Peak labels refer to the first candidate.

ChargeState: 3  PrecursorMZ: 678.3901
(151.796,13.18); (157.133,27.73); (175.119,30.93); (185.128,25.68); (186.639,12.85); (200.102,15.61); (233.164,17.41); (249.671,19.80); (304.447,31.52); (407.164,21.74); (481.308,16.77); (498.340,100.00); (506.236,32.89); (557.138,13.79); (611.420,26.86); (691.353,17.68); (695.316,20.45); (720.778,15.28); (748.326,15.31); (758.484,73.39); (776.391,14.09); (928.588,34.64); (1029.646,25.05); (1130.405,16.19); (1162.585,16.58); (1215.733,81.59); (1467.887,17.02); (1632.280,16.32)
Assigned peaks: {"y1 +R": 175.12, "y4 +PIL": 498.34, "y4²⁺": 249.67, "y5 +L": 611.42, "y6 +F": 758.48, "y8 +GI": 928.59, "y9 +T": 1029.65, "y11 +SV": 1215.73, "b2 +IA": 185.13, "b12": 1162.59, "y4-NH3": 481.31, "a2": 157.13, "internal AQ": 200.10, "internal PGDH": 407.16, "internal PGDHV": 506.24}
Best match: IAQPGDHVSVTGIFLPILR (99%)
Calculated monoisotopic mass: 2032.1469 Da
Explained intensity: 71%
Bonds covered: 9 of 18
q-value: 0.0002
Protein match: DNA replication licensing factor MCM7 (MCM7, P33993)
Order taken from the database: I1-A2, Q3-V8, S9-V10, P16-L18

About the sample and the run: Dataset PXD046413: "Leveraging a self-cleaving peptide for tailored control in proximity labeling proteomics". The sample material stems from Homo sapiens. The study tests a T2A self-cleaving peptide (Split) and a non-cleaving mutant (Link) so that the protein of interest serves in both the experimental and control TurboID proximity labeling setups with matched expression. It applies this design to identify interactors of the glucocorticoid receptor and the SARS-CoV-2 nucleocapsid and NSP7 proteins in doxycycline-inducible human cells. Experimental condition: material: cells; extract: streptavidin pull-down of biotinylated proteins. The proteins had been digested by trypsin. Run on Q Exactive HF. Charge deconvolution was applied to those fragments whose charge was readable.